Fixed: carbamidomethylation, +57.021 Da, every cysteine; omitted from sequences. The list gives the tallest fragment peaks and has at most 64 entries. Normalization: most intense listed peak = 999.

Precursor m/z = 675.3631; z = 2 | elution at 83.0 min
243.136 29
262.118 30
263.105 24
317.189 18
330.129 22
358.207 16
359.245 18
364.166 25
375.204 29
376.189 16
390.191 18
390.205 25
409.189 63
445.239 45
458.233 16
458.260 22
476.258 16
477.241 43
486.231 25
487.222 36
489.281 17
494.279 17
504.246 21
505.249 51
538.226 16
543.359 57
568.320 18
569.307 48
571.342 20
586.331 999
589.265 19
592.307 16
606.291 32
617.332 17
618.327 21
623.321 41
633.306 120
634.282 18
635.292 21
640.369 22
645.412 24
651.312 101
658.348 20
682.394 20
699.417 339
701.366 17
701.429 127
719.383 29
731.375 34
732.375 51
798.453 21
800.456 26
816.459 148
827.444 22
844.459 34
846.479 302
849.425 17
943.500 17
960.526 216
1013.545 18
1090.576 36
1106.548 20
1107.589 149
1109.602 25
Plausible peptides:
  ELFNFLPLSNR (99%)
PTMs: none; Calculated monoisotopic mass: 1348.7139 Da; Precursor mass error: -1.7 ppm; Explained intensity: 69%; Stretches of unproven order: E1-L2, S9-R11
Labelled peaks:
- b2, 243.136
- internal FN, 262.118
- internal LFN, 375.204
- y3, 376.189
- b3, 390.205
- internal FNF, 409.189
- b4-H2O, 486.231
- b4-NH3, 487.222
- y4, 489.281
- b4, 504.246
- y5-H2O, 568.320
- y5-NH3, 569.307
- y5, 586.331
- a5, 623.321
- b5-H2O, 633.306
- b5-NH3, 634.282
- b5, 651.312
- y6-NH3, 682.394
- y6, 699.417
- y7, 846.479
- y8-NH3, 943.500
- y8, 960.526
- y9-NH3, 1090.576
- y9, 1107.589
Probable second peptide in the scan: KLDTICLFDVDGTIALAR (3+, m/z 674.36): b4 458.260, y5 543.359, b5 571.342, y7 701.429, b6 731.375, y8 816.459, b7 844.459, b9 1106.548

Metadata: The sample derives from Adineta vaga. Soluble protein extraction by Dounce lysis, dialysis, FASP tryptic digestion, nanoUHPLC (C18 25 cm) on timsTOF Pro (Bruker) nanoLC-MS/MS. Sample conditions: material: whole animal soluble protein extract. Cleavage enzyme: trypsin. MS/MS acquired on timsTOF Pro.